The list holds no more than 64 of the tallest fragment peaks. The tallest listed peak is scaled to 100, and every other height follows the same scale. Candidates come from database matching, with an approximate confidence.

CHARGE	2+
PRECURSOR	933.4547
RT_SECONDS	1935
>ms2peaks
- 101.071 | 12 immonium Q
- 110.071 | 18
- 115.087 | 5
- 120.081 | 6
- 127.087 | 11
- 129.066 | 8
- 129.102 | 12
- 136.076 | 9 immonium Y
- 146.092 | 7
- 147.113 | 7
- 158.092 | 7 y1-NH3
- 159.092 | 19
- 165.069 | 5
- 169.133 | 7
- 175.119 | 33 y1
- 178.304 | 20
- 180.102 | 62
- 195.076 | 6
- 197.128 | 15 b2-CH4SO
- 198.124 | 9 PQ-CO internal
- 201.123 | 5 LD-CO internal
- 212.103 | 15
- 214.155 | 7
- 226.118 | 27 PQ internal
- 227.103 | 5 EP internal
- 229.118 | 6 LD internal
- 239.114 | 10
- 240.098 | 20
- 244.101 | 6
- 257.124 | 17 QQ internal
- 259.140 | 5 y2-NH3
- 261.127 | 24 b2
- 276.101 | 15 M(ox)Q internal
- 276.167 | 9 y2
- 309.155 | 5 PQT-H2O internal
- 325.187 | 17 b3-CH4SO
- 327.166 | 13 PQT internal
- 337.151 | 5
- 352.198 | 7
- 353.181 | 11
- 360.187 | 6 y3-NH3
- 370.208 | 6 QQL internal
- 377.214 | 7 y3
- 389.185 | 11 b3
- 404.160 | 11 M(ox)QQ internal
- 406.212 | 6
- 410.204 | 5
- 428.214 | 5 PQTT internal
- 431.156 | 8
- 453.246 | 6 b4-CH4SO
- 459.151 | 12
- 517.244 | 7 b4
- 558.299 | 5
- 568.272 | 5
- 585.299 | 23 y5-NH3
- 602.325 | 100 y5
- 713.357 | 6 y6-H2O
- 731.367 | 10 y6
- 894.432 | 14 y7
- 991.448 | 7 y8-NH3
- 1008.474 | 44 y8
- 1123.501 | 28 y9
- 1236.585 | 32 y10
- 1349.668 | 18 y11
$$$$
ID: LM(ox)QQLLDNYEPQTTR, secure, 99%
Modified residues: oxidation on M2
Calculated monoisotopic mass: 1864.8989 Da
Precursor error: -2.2 ppm
Bond coverage: 12 of 14
Observed mass: 1864.895 Da
Residues whose order the peaks leave open: L1-M2, P11-Q12

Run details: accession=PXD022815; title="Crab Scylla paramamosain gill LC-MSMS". Derived from Scylla paramamosain. Proteins were digested with trypsin. For these measurements the instrument was Orbitrap Fusion Lumos and fragmentation was done by HCD.